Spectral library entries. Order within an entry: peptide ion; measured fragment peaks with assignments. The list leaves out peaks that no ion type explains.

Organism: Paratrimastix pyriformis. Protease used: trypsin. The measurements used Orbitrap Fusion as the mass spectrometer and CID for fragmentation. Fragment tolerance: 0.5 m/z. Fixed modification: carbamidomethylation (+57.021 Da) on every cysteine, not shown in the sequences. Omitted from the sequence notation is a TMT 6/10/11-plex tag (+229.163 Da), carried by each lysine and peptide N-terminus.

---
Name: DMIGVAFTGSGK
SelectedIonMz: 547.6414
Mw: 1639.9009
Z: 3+
mz_array: [339.69, 376.33, 404.36, 408.80, 413.31, 433.29, 434.31, 439.88, 448.81, 482.26, 520.60, 523.80, 527.29, 532.86, 541.65, 552.34, 559.28, 561.29, 577.26, 595.75, 604.85, 624.33, 633.40, 646.41, 660.50, 678.34, 745.39, 807.50, 816.59, 963.79]
intensity_array: [9, 21, 15, 29, 7, 59, 4, 6, 4, 34, 33, 10, 6, 100, 68, 7, 21, 13, 45, 6, 66, 20, 9, 5, 16, 13, 22, 5, 45, 15]
label: ["y5^2+", "y1", "y6-H2O^2+", "b6^2+", "y6^2+", "y2", "y2 M+1", "y7-H2O^2+", "y7^2+", "b7^2+", "y3", "b8-H2O^2+", "y9^2+", "b8^2+", "p-H2O^3+", "b9-H2O^2+", "y4-H2O", "b9^2+ or a3", "y4", "b10-H2O^2+", "b10^2+", "b11-H2O^2+", "b11^2+", "b4", "y5-H2O", "y5", "b5", "y6-H2O", "b6", "b7"]
Conf.: 0.99

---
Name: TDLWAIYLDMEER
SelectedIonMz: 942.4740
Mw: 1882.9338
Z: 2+
mz_array: [446.23, 564.26, 929.48, 933.38, 955.32, 1139.53, 1325.56]
intensity_array: [100, 65, 77, 77, 70, 100, 73]
label: ["b2", "y4", "b6", "p-H2O^2+", "y7", "y9", "y10"]
Conf.: 0.99

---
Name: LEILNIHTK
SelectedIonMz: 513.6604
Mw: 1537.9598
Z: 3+
mz_array: [307.81, 355.25, 364.35, 376.38, 421.40, 459.30, 472.35, 477.31, 478.22, 507.73, 531.83, 582.44, 585.39, 596.37, 614.36, 615.40, 698.48, 812.54, 925.72, 926.90]
intensity_array: [10, 5, 2, 11, 2, 2, 4, 36, 5, 100, 9, 8, 8, 5, 17, 2, 7, 21, 17, 4]
label: ["y3^2+", "y4-H2O^2+", "y4^2+", "y1", "y5^2+", "y2-H2O", "b2", "y2", "y2 M+1", "p-H2O^3+", "b7^2+", "b8^2+", "b3", "y3-H2O", "y3", "y3 M+1", "b4", "b5", "b6", "b6 M+1"]
Conf.: 0.99